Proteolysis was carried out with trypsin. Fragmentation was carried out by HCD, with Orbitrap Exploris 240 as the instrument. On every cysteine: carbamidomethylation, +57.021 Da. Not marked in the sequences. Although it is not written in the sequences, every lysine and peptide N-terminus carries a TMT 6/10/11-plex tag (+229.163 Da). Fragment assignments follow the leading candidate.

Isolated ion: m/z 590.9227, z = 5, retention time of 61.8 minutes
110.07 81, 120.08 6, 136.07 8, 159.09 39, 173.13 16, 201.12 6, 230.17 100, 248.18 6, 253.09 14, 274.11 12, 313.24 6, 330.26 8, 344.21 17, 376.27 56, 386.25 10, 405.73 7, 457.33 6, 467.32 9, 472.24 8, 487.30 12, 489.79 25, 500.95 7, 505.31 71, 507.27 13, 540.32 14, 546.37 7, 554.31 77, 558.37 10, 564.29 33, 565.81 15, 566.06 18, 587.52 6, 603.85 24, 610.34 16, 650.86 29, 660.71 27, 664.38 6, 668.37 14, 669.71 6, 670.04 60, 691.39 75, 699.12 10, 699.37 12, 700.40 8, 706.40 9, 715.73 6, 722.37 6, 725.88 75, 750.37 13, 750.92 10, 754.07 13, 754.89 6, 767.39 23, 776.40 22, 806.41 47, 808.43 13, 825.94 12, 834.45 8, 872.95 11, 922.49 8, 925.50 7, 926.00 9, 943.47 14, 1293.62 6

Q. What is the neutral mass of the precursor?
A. Multiplying (m/z − 1.00728) by 5 gives a neutral mass of 2949.577 Da.

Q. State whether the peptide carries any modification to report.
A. No, none to report.

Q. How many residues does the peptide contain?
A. The peptide is 16 residues long.

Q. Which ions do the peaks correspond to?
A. 376.27 [y1 +K] | 505.31 [y2 +E] | 691.39 [y3 +W] | 806.41 [y4 +D] | 943.47 [y5 +H] | 472.24 [y5^2+] | 650.86 [y6^2+ +K] | 700.40 [y7^2+ +V] | 750.92 [y8^2+ +T] | 500.95 [y8^3+] | 808.43 [y9^2+ +D] | 872.95 [y10^2+ +E] | 922.49 [y11^2+ +V] | 344.21 [b1 +N] | 507.27 [b2 +Y] | 564.29 [b3 +G] | 750.37 [b4 +W] | 554.31 [b5^2+ +K] | 603.85 [b6^2+ +V] | 668.37 [b7^2+ +E] | 725.88 [b8^2+ +D] | 776.40 [b9^2+ +T] | 825.94 [b10^2+ +V] | 670.04 [b11^3+ +K] | 715.73 [b12^3+ +H] | 754.07 [b13^3+ +D] | 487.30 [y2-H2O] | 767.39 [b9-H2O^2+] | 722.37 [a4] | 587.52 [precursor-NH3^5+] | 173.13 [TV-CO internal] | 201.12 [TV internal] | 253.09 [HD internal] | 457.33 [KV internal] | 558.37 [TVK internal] | 610.34 [KHD internal] | 110.07 [imm(H)] | 136.07 [imm(Y)] | 159.09 [imm(W)] | 230.17 [whole tag]

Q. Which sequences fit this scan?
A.
1. NYGWKVEDTVKHDWEK: 99%

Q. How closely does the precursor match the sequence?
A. The m/z should be 590.9305 in theory, so the error is -13.2 ppm.

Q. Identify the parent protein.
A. Thioredoxin reductase 1, cytoplasmic (Txnrd1, Q9JMH6), residues 199 to 214.